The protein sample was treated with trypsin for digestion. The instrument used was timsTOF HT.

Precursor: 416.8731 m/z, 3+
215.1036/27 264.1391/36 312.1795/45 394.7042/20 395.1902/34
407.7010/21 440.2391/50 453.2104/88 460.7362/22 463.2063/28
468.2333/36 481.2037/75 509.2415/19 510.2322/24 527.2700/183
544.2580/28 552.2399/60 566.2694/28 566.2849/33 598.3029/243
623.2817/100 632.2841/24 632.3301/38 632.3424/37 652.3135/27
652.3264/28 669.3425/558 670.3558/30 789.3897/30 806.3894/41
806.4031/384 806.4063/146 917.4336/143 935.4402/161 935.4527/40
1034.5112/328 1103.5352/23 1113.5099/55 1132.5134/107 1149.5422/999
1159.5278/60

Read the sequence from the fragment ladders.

Neutral mass 1247.597 Da (precursor m/z 416.8731, 3+).

y fragments, read from the C-terminus, starting with one water and one proton (19.018):
y2 312.1795: +293.1617 = a gap that may be H + R (this step gives no order)
y3 440.2391: +128.0596 = Q
y4 527.2700: +87.0309 = S
y5 598.3029: +71.0329 = A
y6 669.3425: +71.0396 = A
y7 806.4031: +137.0606 = H
y8 935.4402: +129.0371 = E
y9 1034.5112: +99.0710 = V
y10 1149.5422: +115.0310 = D
The last y ion falls 99.06 short of MH+, which corresponds to V

From these steps alone: VDVEHAASQ[gap 293.1617].

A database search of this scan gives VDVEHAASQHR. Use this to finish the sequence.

The gap of 293.1617 is HR, calculated 293.160.
Peptide mass: 1247.601 Da (calculated).

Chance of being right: 99%
Ion assignments: 215.10 = b2, 264.14 = y4²⁺, 312.18 = y2, 394.70 = y7-H2O²⁺, 395.19 = y7-NH3²⁺, 440.24 = y3, 468.23 = y8²⁺, 481.20 = int(DVEH), 509.24 = y9-NH3²⁺, 527.27 = y4, 566.27 = y10-H2O²⁺, 598.30 = y5, 652.31 = y6-NH3, 669.34 = y6, 789.39 = y7-NH3, 806.40 = y7, 917.43 = y8-H2O, 935.44 = y8, 1034.51 = y9, 1132.51 = y10-NH3, 1149.54 = y10